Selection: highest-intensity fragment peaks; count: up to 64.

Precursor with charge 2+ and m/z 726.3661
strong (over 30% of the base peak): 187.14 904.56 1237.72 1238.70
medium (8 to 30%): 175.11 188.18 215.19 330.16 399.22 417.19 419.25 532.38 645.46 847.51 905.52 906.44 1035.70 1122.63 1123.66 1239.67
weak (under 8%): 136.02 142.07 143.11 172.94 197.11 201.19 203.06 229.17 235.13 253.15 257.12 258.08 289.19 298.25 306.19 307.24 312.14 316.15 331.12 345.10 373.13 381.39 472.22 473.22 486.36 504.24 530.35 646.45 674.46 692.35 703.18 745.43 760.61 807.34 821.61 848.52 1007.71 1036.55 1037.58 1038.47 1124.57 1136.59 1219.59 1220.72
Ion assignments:
175.11  y(1)
306.19  y(2)
419.25  y(3)
532.38  y(4)
645.46  y(5)
760.61  y(6)
847.51  y(7)
904.56  y(8)
1035.70  y(9)
1122.63  y(10)
1237.72  y(11)
215.19  b(2)
330.16  b(3)
417.19  b(4)
692.35  b(7)
807.34  b(8)
289.19  y(2)-NH3
1219.59  y(11)-H2O
197.11  b(2)-H2O
312.14  b(3)-H2O
399.22  b(4)-H2O
530.35  b(5)-H2O
674.46  b(7)-H2O
187.14  a(2)
646.45  y(5)+i
848.52  y(7)+i
905.52  y(8)+i
1036.55  y(9)+i
1123.66  y(10)+i
1220.72  y(11)-H2O+i
1238.70  y(11)+i
Match: TIDSMGSDIIIMR
Est. probability: 99%
Runners-up: nothing close
Elemental formula: C60H106N16O21S2
Share of listed intensity explained: 78%
Bonds covered: 11 of 12
From protein: Aspartate carbamoyltransferase catalytic subunit (pyrB, B8I769)
Taxon: Ruminiclostridium cellulolyticum

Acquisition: Recorded for this sample: organism: Ruminiclostridium cellulolyticum + Desulfovibrio vulgaris + Methanospirillum hungatei + Methanosaeta concilii; strain: H10 + Hildenborough + JF-1 + GP6; material: cells (quad-culture cell pellet); medium: modified VM medium with 10 g/L cellulose. enzyme=trypsin. How were the spectra acquired? On LTQ Orbitrap Elite, using HCD. The fragment scans are low resolution (about ±0.5 m/z).